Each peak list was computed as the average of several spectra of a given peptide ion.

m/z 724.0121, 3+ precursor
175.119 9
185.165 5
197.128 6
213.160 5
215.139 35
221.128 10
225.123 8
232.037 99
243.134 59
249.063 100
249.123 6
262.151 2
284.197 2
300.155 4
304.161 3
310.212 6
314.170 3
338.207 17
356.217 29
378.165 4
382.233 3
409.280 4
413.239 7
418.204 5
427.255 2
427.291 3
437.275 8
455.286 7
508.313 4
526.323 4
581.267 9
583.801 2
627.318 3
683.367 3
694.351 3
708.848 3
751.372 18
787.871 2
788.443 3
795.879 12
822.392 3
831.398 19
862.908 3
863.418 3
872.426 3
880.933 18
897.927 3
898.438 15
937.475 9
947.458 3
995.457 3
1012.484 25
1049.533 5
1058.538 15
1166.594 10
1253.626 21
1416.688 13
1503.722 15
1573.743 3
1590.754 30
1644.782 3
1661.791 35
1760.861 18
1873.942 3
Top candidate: ELIVASSY[+79.9663]SKNFGLYNER [70%]; else ELIVAS[+79.9663]SYSKNFGLYNER [10%]; else ELIVASSYS[+79.9663]KNFGLYNER [10%]; else ELIVASS[+79.9663]YSKNFGLYNER [5%]
The doubt is over which residue is modified.
From protein: Aspartate aminotransferase (aspC, P00509)
Residues: 237-254
Taxon: Escherichia coli
Annotation, assuming the first: 175.119 y1, 215.139 a2, 225.123 b2-H2O, 243.134 b2, 284.197 int. IVA, 304.161 y2, 338.207 b3-H2O, 356.217 b3, 418.204 y3, 427.291 a4, 437.275 b4-H2O, 455.286 b4, 508.313 b5-H2O, 526.323 b5, 581.267 y4, 694.351 y5, 751.372 y6, 898.438 y7, 995.457 y8-NH3, 1012.484 y8

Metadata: Biological source: Escherichia coli. These are HCD spectra.